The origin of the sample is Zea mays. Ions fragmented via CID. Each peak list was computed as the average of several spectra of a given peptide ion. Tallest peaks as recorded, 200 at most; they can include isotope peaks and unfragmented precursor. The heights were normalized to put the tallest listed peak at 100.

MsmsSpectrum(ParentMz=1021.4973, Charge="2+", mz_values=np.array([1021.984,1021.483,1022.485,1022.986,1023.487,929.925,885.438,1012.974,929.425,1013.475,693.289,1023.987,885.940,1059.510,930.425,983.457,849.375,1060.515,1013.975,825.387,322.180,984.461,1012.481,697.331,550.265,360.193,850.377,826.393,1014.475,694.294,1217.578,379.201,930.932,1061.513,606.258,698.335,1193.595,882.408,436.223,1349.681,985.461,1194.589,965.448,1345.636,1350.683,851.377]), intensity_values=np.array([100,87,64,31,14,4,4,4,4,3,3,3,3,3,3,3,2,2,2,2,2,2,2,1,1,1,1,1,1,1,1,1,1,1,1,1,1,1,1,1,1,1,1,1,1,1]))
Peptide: ALHGGNFQGTPIGVSMDNAR, probability 99%
Elemental formula: C86H136N28O28S | Monoisotopic mass: 2040.9800 Da | Cleavages seen: 13 of 19 | Protein: Phenylalanine/tyrosine ammonia-lyase (PAL1, Q8VXG7) | Residues: 381-400
Peak identities: 322.180 [b3]; 360.193 [y3]; 379.201 [b4]; 436.223 [b5]; 550.265 [b6]; 606.258 [y5]; 693.289 [y6]; 694.294 [y6 13C]; 697.331 [b7]; 698.335 [b7 13C]; 825.387 [b8]; 826.393 [b8 13C]; 849.375 [y8]; 850.377 [y8 13C]; 851.377 [y8 13C2]; 882.408 [b9]; 929.425 [y18++]; 929.925 [y18++ 13C]; 930.425 [y18++ 13C2]; 930.932 [y18++ 13C3]; 965.448 [b10-H2O]; 983.457 [b10]; 984.461 [b10 13C]; 985.461 [b10 13C2]; 1012.481 [precursor-H2O++]; 1012.974 [precursor-NH3++]; 1013.475 [precursor-NH3++ 13C]; 1013.975 [precursor-NH3++ 13C2]; 1014.475 [precursor-NH3++ 13C3]; 1021.483 [precursor++]; 1021.984 [precursor++ 13C]; 1022.485 [precursor++ 13C2]; 1022.986 [precursor++ 13C3]; 1059.510 [y10]; 1060.515 [y10 13C]; 1061.513 [y10 13C2]; 1193.595 [b12]; 1194.589 [b12 13C]; 1217.578 [y12]; 1345.636 [y13]; 1349.681 [b14]; 1350.683 [b14 13C]